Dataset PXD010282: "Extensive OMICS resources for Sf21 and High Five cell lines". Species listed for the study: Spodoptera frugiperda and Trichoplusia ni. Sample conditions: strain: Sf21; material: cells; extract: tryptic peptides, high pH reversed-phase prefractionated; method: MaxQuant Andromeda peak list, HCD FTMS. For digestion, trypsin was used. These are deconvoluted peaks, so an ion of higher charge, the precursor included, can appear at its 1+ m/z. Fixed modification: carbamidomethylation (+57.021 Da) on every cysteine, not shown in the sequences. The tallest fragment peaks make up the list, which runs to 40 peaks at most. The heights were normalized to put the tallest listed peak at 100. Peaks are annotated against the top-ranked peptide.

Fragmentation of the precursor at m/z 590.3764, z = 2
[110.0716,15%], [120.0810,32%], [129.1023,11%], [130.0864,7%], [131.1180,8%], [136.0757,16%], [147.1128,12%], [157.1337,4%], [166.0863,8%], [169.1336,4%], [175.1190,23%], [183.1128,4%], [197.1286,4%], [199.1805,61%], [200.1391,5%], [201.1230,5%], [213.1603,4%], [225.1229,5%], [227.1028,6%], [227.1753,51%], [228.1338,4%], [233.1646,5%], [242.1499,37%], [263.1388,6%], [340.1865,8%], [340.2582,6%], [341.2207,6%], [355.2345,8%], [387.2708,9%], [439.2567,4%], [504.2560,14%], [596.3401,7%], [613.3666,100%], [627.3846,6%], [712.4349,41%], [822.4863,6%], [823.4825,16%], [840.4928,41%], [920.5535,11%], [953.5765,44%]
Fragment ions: 175.1190 y1 +R, 387.2708 y3 +LV, 613.3666 y5 +PE, 712.4349 y6 +V, 840.4928 y7 +Q, 953.5765 y8 +L, 227.1753 b2 +LL, 340.2582 b3 +L, 596.3401 y5-NH3, 822.4863 y7-H2O, 199.1805 a2, 169.1336 VP-CO internal, 197.1286 VP internal, 200.1391 QV-CO internal, 213.1603 LV internal, 227.1028 PE internal, 228.1338 QV internal, 242.1499 LQ internal, 340.1865 PEL internal, 341.2207 LQV internal, 355.2345 LLQ internal, 439.2567 VPEL internal
Match: LLLQVPELVR [near certain, 99%]
Chemical formula: C55H98N14O14
Precursor error: -0.4 ppm
Share of listed intensity explained: 72%
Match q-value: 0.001
Residues whose order the peaks leave open: P6-E7, L8-V9